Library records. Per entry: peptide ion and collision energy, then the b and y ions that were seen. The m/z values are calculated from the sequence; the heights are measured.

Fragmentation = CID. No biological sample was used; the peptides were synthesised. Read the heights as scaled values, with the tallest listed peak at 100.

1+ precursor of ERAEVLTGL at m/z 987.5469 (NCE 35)
286.151[2] <b_2>
357.188[4] <b_3>
486.231[22] <b_4>
585.299[8] <b_5>
698.383[9] <b_6>
799.431[6] <b_7>
856.452[37] <b_8>
858.504[100] <y_8>

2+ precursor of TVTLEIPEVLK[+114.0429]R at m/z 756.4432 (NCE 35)
302.171[2] <b_3>
415.255[3] <b_4>
417.257[5] <y_2>
428.256[3] <y_6++>
484.798[1] <y_7++>
530.341[7] <y_3>
544.298[9] <b_5>
605.861[4] <y_9++>
629.409[7] <y_4>
656.385[23] <y_10++>
657.382[16] <b_6>
669.387[2] <b_11++>
705.919[2] <y_11++>
855.505[100] <y_6>
883.477[1] <b_8>
968.589[19] <y_7>
982.546[4] <b_9>
1095.630[2] <b_10>
1097.631[9] <y_8>
1210.715[2] <y_9>
1311.763[2] <y_10>
1337.767[2] <b_11>

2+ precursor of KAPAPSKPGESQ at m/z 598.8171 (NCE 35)
200.139[5] <b_2>
234.108[2] <y_2>
323.164[4] <y_6++>
368.229[7] <b_4>
415.206[48] <y_8++>
450.725[5] <y_9++>
482.267[3] <b_10++>
499.251[100] <y_10++>
517.225[20] <y_5>
525.783[11] <b_11++>
534.770[52] <y_11++>
552.314[2] <b_6>
645.320[3] <y_6>
680.409[10] <b_7>
732.352[3] <y_7>
829.405[72] <y_8>
900.442[8] <y_9>
963.526[5] <b_10>
997.495[53] <y_10>
1050.558[2] <b_11>
1068.532[15] <y_11>

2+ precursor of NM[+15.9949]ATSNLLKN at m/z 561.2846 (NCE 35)
261.156[26] <y_2>
262.086[25] <b_2>
374.240[4] <y_3>
430.745[12] <y_8++>
487.324[1] <y_4>
495.258[10] <b_9++>
504.263[5] <y_9++>
748.329[3] <b_7>
860.484[100] <y_8>
861.413[24] <b_8>
989.508[10] <b_9>

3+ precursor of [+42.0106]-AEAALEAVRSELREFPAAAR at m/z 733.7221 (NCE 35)
243.098[13] <b_2>
314.135[25] <b_3>
317.193[1] <y_3>
385.172[18] <b_4>
388.230[2] <y_4>
459.251[3] <y_8++>
485.283[19] <y_5>
498.256[7] <b_5>
515.793[100] <y_9++>
580.315[3] <y_10++>
585.293[2] <b_11++>
623.831[12] <y_11++>
627.298[5] <b_6>
632.352[19] <y_6>
641.836[2] <b_12++>
698.336[4] <b_7>
701.881[5] <y_12++>
719.886[13] <b_13++>
751.415[2] <y_13++>
761.394[18] <y_7>
784.407[12] <b_14++>
786.934[5] <y_14++>
797.404[1] <b_8>
851.455[6] <y_15++>
857.942[9] <b_15++>
906.468[2] <b_16++>
907.997[5] <y_16++>
941.987[10] <b_17++>
943.516[7] <y_17++>
953.505[5] <b_9>
977.505[23] <b_18++>
979.034[5] <y_18++>
1013.024[43] <b_19++>
1030.579[1] <y_9>
1040.537[2] <b_10>
1043.556[1] <y_19++>
1169.580[47] <b_11>
1282.664[2] <b_12>